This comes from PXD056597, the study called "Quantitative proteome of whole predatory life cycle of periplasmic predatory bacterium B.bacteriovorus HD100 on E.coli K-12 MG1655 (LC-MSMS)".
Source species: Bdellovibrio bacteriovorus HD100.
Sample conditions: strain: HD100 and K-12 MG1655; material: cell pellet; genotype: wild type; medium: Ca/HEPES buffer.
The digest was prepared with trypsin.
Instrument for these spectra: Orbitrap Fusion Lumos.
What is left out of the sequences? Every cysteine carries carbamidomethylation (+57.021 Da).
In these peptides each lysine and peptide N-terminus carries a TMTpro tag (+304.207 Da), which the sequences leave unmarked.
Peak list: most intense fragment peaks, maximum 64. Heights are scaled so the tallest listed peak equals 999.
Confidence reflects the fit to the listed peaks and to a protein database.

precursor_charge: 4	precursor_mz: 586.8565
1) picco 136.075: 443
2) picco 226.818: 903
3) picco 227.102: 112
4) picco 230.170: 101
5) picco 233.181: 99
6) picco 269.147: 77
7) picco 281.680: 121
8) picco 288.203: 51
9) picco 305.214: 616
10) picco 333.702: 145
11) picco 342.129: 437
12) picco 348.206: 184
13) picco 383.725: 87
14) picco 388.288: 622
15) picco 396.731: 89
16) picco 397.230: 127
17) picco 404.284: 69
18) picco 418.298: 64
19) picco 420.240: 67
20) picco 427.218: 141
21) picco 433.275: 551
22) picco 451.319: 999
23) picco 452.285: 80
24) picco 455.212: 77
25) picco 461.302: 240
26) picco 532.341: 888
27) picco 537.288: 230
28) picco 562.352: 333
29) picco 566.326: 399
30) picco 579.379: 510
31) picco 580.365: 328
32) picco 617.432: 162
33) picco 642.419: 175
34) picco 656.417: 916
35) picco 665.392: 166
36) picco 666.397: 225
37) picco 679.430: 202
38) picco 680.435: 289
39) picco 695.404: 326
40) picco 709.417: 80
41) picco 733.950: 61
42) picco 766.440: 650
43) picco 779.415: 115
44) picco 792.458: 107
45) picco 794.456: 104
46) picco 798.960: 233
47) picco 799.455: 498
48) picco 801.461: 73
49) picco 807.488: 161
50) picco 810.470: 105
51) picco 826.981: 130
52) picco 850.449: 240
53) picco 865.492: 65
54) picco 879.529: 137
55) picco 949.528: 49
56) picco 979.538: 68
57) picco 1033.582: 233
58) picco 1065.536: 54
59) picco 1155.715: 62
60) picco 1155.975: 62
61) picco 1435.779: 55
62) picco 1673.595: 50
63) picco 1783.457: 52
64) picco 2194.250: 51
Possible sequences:
1. QVYALKPEDIQK	99%
Calculated monoisotopic mass: 2343.3984 Da | Precursor mass error: -0.6 ppm | Share of listed intensity explained: 52% | Cleavages seen: 10 of 11 | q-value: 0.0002 | Protein match: Zinc protease (Bd3869, Q6MGQ5) | Position in protein: 379-390 | Organism: Bdellovibrio bacteriovorus | Order not fixed by the main ion series: P7-E8
Peak identities: 136.08 (Imm-Y) | 227.10 (PE internal) | 281.68 (y2-NH3++) | 305.21 (whole tag) | 342.13 (PED internal) | 433.28 (b1) | 451.32 (y1) | 455.21 (PEDI internal) | 532.34 (b2) | 562.35 (y2-NH3) | 579.38 (y2) | 617.43 (ALK internal) | 656.42 (b6++) | 695.40 (b3) | 766.44 (b4) | 807.49 (y4) | 826.98 (b9++) | 879.53 (b5) | 1033.58 (y6)
Likely interfering peptide: GVTFTVAIEPQHR, 3+, precursor 587.00. Ions: 461.30 (b2) | 537.29 (y4) | 709.42 (b4) | 779.42 (y6) | 810.47 (b5) | 850.45 (y7)